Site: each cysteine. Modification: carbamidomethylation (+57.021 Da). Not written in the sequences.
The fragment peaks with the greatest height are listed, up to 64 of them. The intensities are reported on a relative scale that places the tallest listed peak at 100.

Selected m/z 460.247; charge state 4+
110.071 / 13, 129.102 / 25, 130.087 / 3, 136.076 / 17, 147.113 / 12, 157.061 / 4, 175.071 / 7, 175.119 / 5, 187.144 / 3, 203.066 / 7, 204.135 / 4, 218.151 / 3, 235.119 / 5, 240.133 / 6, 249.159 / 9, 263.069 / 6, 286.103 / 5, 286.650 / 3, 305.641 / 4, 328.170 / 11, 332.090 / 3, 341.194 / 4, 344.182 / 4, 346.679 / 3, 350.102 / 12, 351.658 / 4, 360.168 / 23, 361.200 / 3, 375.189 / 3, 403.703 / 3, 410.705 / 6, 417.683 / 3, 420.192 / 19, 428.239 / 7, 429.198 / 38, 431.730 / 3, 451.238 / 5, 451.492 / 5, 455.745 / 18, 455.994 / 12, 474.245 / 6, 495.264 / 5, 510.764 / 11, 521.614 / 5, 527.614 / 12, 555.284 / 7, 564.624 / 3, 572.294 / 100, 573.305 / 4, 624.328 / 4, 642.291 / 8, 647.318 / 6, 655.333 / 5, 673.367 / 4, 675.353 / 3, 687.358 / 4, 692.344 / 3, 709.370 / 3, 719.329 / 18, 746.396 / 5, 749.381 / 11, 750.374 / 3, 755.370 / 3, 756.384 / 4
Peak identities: 110.071 -> Imm-H | 129.102 -> y1-H2O | 130.087 -> y1-NH3 | 147.113 -> y1 | 204.135 -> y2 | 240.133 -> b2-H2O | 341.194 -> y3 | 344.182 -> b6-H2O^2 | 346.679 -> y6^2 | 375.189 -> y7^2 | 431.730 -> y8^2 | 455.745 -> parent-H2O^4 | 455.994 -> parent-NH3^4 | 474.245 -> b4-H2O | 495.264 -> y14^3 | 510.764 -> y10^2 | 527.614 -> y15^3 | 555.284 -> y5 | 564.624 -> b16^3 | 573.305 -> b5-H2O | 624.328 -> y12^2 | 687.358 -> b6-H2O | 692.344 -> y6
Best hit: EKPHVNIGTIGHVDHGK
Estimated confidence: confident
Modifications: none; Calculated monoisotopic mass: 1836.9595 Da; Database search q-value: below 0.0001; Observed mass: 1836.959 Da; Residues whose order the peaks leave open: E1-K2, H4-V5, N6-I7, G8-T9, V13-D14

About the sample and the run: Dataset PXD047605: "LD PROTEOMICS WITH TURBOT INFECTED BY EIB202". organism=Scophthalmus maximus. Peptides were generated by digestion with trypsin. Acquisition: HCD on Q Exactive HF.